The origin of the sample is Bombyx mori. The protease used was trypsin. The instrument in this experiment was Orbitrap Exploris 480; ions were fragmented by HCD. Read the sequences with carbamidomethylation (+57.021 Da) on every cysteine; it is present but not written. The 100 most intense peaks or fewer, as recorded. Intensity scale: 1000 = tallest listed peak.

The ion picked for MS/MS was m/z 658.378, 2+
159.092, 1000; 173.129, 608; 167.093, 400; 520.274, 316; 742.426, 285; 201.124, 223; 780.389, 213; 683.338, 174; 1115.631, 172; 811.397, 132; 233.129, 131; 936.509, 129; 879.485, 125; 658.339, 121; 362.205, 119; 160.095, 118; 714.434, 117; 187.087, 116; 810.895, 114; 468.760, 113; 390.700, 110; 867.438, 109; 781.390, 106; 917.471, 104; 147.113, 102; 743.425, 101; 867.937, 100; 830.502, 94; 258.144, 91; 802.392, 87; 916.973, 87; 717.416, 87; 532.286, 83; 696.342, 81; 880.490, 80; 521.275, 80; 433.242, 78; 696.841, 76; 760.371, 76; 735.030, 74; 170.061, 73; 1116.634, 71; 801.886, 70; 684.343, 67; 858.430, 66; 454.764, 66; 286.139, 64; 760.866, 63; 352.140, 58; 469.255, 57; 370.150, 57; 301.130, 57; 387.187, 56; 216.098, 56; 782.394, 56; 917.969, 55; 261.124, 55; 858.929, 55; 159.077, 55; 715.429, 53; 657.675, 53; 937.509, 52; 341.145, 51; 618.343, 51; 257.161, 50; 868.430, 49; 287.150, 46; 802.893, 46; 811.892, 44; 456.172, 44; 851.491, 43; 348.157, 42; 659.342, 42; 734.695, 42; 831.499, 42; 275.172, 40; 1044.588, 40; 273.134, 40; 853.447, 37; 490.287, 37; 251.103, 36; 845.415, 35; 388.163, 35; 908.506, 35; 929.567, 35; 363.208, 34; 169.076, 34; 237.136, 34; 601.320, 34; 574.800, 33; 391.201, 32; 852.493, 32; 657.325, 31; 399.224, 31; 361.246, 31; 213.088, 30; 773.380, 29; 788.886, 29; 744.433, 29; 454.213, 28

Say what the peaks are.
* 147.11 = y1+ +K
* 361.25 = y3+ +TI
* 490.29 = y4+ +E
* 618.34 = y5+ +Q
* 717.42 = y6+ +V
* 830.50 = y7+ +L
* 929.57 = y8+ +V
* 1044.59 = y9+ +D
* 1115.63 = y10+ +A
* 201.12 = b2+ +TV
* 387.19 = b4+ +AD
* 601.32 = y5-NH3+
* 173.13 = a2+
* 286.14 = internal VAD
* 399.22 = internal ADVL
* 831.50 = y7+ iso1
* 1116.63 = y10+ iso1

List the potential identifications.
- TVADVLVQETIK (confidence 99%)

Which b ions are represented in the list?
b2 and b4.

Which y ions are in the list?
y1, y3, y4, y5, y6, y7, y8, y9 and y10.